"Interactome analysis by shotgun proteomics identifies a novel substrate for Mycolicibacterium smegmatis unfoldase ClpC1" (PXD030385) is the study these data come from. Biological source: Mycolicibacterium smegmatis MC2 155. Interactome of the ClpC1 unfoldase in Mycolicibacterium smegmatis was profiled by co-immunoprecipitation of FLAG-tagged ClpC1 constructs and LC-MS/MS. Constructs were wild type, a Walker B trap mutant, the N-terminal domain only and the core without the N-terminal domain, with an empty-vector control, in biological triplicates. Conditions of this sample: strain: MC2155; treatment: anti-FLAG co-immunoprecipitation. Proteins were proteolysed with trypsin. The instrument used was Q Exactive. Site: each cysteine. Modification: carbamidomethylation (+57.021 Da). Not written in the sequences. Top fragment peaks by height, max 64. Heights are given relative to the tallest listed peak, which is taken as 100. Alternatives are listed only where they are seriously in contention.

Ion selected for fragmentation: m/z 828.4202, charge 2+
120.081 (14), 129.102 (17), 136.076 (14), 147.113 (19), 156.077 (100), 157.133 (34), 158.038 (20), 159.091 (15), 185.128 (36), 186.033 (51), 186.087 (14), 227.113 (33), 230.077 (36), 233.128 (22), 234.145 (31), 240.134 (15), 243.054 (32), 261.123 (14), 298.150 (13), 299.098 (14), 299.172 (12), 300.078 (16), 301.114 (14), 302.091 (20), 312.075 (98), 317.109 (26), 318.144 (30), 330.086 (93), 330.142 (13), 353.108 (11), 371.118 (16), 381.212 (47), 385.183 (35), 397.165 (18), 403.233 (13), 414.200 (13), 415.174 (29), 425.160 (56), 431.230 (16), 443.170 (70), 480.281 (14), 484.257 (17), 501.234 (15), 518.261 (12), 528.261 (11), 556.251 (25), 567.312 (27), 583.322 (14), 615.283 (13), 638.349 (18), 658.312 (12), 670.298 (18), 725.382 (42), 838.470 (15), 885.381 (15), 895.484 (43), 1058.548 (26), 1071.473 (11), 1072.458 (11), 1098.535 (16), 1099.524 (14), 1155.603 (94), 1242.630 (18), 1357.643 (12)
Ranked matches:
#1 LANDSPYGLSASVFSK 99%
Mods: none; Chemical formula: C74H114N18O25; Mass error: +3.4 ppm; Explained intensity: 39%; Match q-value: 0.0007; Species: Mycolicibacterium smegmatis; Neutral mass: 1654.826 Da
Identified fragments:
imm. F: 120.081
y1-H2O+: 129.102
imm. Y: 136.076
y1+: 147.113
a2+: 157.133
b2+: 185.128
y2+: 234.145
int NDS-H2O: 299.098
b3+: 299.172
int AND: 301.114
int NDS: 317.109
int PYG: 318.144
y3+: 381.212
b4+: 414.200
int PYGL: 431.230
y4+: 480.281
b5+: 501.234
int PYGLS: 518.261
y5+: 567.312
y6+: 638.349
y7+: 725.382
y8+: 838.470
y9+: 895.484
y10+: 1058.548
y11+: 1155.603
y12+: 1242.630